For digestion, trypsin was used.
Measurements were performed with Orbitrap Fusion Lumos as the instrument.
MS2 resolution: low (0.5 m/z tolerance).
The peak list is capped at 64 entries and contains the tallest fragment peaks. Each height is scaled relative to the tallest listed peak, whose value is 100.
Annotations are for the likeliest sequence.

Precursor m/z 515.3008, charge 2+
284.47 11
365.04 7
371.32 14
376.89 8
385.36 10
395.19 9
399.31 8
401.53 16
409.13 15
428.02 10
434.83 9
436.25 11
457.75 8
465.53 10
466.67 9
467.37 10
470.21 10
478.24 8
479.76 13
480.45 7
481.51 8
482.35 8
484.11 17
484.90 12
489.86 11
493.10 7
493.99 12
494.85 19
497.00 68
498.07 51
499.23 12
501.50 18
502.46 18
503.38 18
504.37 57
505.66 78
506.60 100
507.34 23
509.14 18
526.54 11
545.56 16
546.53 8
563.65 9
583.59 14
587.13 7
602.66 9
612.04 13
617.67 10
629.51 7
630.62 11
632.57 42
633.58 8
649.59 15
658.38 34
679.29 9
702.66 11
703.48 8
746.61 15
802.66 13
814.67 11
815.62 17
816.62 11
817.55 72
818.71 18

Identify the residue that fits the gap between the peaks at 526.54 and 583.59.
With a residue mass of 57.02, glycine (G) matches the gap of 57.05.

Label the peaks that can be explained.
m/z 504.37: y5+
m/z 617.67: y6+ +L
m/z 746.61: y7+ +E
m/z 817.55: y8+ +A
m/z 284.47: b3+ +VLA
m/z 526.54: b5+ +EL
m/z 583.59: b6+ +G
m/z 385.36: a4+
m/z 506.60: prec-H2O++
m/z 818.71: y8+ isotope

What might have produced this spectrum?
{"VLAELGSNVK": 0.99}

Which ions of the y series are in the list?
y5, y6, y7 and y8.